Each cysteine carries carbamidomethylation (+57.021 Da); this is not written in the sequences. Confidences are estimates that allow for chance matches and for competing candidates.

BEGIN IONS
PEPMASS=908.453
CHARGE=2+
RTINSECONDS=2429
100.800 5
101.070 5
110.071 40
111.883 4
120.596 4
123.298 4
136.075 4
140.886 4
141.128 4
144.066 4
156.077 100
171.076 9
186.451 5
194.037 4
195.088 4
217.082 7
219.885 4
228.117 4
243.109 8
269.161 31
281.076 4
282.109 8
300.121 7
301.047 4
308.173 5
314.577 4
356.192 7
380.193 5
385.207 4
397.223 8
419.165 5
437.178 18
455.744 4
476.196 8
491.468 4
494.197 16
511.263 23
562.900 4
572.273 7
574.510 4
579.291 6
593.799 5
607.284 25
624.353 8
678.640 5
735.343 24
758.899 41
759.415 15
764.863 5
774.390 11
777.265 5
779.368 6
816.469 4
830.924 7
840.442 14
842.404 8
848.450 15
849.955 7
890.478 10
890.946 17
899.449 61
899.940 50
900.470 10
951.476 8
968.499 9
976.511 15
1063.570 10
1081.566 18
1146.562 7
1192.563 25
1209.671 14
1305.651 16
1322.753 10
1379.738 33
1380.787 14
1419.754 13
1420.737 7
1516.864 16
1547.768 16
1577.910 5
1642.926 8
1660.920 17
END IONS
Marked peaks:
156.077 y(1)
269.161 y(2)
397.223 y(3)
511.263 y(4)
624.353 y(5)
1081.566 y(9)
1379.738 y(12)
758.899 y(13)++
300.121 b(2)
437.178 b(3)
494.197 b(4)
607.284 b(5)
735.343 b(6)
1192.563 b(10)
1305.651 b(11)
1547.768 b(13)
774.390 b(13)++
830.924 b(14)++
380.193 y(3)-NH3
1063.570 y(9)-H2O
282.109 b(2)-H2O
419.165 b(3)-H2O
476.196 b(4)-H2O
144.066 a(1)
579.291 a(5)
899.449 parent-H2O++
899.940 parent-NH3++
195.088 internal-HG
217.082 internal-SE
243.109 internal-NQ
308.173 internal-HGL
356.192 internal-INQ
101.070 immonium Q
110.071 immonium H
Assignment: (ac)-EQHGLQLQSEINQLH
Confidence: 0.99
PTMs: acetylation on the N-terminus; Chemical formula: C77H122N24O27; Monoisotopic mass: 1814.8911 Da; Share of listed intensity explained: 65%; From protein: Early endosome antigen 1 (EEA1, Q15075); Protein positions: 406-420; Order not fixed by the main ion series: E1-Q2, L7-E10

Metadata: The biological material was derived from Homo sapiens. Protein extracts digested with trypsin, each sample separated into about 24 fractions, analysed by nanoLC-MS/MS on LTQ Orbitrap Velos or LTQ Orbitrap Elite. Fragmentation method: HCD.